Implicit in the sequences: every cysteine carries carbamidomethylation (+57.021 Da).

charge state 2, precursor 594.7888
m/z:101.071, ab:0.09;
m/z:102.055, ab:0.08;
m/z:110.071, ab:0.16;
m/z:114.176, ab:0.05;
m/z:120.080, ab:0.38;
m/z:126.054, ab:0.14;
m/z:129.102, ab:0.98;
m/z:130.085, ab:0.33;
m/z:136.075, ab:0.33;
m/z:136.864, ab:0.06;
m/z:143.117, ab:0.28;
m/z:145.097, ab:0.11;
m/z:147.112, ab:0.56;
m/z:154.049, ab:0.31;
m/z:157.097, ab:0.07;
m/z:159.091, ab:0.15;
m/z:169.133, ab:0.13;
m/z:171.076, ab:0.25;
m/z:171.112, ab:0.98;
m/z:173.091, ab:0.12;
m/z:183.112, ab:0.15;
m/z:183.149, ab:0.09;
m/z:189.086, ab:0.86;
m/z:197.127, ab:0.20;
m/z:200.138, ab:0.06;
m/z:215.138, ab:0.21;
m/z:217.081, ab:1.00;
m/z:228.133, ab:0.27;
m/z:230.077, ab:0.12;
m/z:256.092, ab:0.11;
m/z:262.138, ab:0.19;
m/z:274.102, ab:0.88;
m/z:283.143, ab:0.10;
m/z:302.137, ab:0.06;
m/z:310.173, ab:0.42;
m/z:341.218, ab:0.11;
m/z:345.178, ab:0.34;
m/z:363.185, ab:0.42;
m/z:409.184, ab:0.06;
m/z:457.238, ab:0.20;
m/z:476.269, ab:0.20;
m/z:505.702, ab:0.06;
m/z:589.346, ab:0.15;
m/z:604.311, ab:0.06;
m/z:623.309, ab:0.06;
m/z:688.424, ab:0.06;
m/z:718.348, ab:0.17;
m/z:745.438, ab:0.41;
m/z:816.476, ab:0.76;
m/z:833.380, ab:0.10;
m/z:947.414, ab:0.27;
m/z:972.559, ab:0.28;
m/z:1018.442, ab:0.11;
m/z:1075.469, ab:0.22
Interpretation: LGANDNFFYK - confident
PTMs: none; Elemental formula: C56H77N13O16; Precursor error: +1.6 ppm; Intensity explained: 38%; Cleavages seen: 9 of 9; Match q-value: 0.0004; Measured neutral mass: 1187.563 Da; Residues the ladder does not order: none
Assignments: 171.112 b2, 129.102 y1-H2O, 147.112 y1, 310.173 y2, 120.080 imm(F), 130.085 y1-NH3, 136.075 imm(Y), 143.117 a2, 947.414 y7, 1075.469 y9, 457.238 y3, 718.348 y5, 1018.442 y8, 833.380 y6, 409.184 internal NFF, 604.311 y4

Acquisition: Protein digestion was performed with trypsin. Which instrument? Q Exactive. Fragment m/z values are singly charged equivalents where a charge could be assigned, and as recorded otherwise.